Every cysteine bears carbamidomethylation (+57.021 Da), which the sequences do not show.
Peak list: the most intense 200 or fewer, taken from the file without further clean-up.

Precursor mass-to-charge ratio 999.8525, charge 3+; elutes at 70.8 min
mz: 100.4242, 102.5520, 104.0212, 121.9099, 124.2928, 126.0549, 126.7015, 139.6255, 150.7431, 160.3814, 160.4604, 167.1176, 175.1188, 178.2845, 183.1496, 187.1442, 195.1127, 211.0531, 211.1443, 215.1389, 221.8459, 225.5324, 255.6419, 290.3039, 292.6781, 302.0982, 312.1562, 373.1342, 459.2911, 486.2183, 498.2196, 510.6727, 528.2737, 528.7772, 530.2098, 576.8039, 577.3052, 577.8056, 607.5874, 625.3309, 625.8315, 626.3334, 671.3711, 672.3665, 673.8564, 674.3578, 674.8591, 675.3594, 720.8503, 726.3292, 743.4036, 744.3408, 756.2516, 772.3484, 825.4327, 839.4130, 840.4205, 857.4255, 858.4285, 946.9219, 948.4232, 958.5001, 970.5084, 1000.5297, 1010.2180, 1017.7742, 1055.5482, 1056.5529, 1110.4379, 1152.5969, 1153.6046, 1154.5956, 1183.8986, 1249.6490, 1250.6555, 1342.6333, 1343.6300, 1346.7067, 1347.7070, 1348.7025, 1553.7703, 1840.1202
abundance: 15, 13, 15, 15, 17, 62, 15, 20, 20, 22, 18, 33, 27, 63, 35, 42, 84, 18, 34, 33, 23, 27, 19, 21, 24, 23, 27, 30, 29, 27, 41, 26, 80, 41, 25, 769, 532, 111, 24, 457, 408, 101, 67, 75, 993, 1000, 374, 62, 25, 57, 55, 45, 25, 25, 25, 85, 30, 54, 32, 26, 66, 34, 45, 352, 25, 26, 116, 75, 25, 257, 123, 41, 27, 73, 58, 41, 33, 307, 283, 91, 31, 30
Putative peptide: TLDGELDLLEQDPLVPPPPSQAPLSAER, probability 90%
PTMs: none; Bond coverage: 13 of 27; Protein: Striatin-interacting protein 2 (STRIP2, Q9ULQ0); Protein positions: 384-411; Protein's organism: Homo sapiens; Precursor neutral mass: 2996.536 Da; Residues whose order the peaks leave open: T1-L2, D3-D7, E10-D12, P13-V15, S20-Q21, P23-E27
Ions assigned: y1+ 175.1188, y6+ 672.3665, y7+ 743.4036, y9+ 958.5001, y10+ 1055.5482, y10++ 528.2737, y11+ 1152.5969, y11++ 576.8039, y12+ 1249.6490, y12++ 625.3309, y13+ 1346.7067, y13++ 673.8564, b2+ 215.1389, b7+ 744.3408, b8+ 857.4255, b9+ 970.5084, b12+ 1342.6333, b3-H2O+ 312.1562, b5-H2O+ 498.2196, b7-H2O+ 726.3292, b8-H2O+ 839.4130, a2+ 187.1442, internal-PP-CO 167.1176, internal-PL-CO 183.1496, internal-PP 195.1127, internal-PL 211.1443, internal-DGE 302.0982, internal-EQD 373.1342, internal-LEQD 486.2183, y10++ isotope 528.7772, y11++ isotope 577.3052, y11++ 2nd isotope 577.8056, y12++ isotope 625.8315, y12++ 2nd isotope 626.3334, y13++ isotope 674.3578, y13++ 2nd isotope 674.8591, y13++ 3rd isotope 675.3594, b8-H2O+ isotope 840.4205, b8+ isotope 858.4285, y10+ isotope 1056.5529, y11+ isotope 1153.6046, y12+ isotope 1250.6555, b12+ isotope 1343.6300, y13+ isotope 1347.7070, y13+ 2nd isotope 1348.7025

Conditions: The specimen is from Homo sapiens. Sample details: run type: fraction series; material: purified dynactin complex from brain; treatment: BS3 crosslinking; dose: 1.5 mM BS3; time: 2 hours crosslinking at 4 °C; extract: peptide size exclusion crosslink enrichment; fraction: SEC fraction 9. Digest: trypsin. The experiment used Orbitrap Fusion Lumos as its mass spectrometer.